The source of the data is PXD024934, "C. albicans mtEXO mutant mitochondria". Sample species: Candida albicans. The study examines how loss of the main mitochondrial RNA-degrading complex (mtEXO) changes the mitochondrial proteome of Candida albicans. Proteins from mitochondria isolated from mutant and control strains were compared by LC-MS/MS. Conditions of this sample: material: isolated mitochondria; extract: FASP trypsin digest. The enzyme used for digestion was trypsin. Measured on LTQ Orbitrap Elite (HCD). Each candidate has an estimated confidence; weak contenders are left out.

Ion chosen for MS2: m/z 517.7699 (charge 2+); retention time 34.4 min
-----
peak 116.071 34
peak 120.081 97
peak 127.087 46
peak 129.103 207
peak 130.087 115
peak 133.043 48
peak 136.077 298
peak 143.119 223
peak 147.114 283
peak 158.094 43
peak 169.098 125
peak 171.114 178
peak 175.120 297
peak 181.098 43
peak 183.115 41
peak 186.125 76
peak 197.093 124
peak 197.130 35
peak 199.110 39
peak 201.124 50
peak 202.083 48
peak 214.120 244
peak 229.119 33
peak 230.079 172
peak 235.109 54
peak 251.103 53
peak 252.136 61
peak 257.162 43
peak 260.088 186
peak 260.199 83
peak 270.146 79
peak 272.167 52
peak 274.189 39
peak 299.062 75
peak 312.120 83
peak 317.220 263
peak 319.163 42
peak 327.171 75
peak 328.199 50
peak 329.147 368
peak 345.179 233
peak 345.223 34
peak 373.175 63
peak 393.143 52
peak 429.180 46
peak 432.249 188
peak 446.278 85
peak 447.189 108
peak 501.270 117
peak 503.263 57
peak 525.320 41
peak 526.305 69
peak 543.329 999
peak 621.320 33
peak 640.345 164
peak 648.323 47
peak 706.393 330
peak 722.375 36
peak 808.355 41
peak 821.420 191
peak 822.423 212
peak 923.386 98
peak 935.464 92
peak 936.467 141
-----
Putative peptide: VNDYPTAVR
Conf.: 0.99
Not ruled out: none
Monoisotopic mass: 1033.5193 Da | Error: +5.8 ppm | Intensity explained: 56% | Stretches of unproven order: none
Interpreted peaks:
y1: 175.12
y2: 274.19
y3: 345.22
y4: 446.28
y5: 543.33
y5++: 272.17
y6: 706.39
y7: 821.42
y8: 935.46
b2: 214.12
b3: 329.15
y1-NH3: 158.09
y2-NH3: 257.16
y3-NH3: 328.20
y5-H2O: 525.32
y5-NH3: 526.31
b2-NH3: 197.09
b3-NH3: 312.12
a2: 186.13
internal AV-CO: 143.12
internal AV: 171.11
internal PT-H2O: 181.10
internal PT: 199.11
internal ND-CO: 202.08
internal ND: 230.08
internal PTA-H2O: 252.14
internal PTA: 270.15
internal NDY: 393.14
immonium Y: 136.08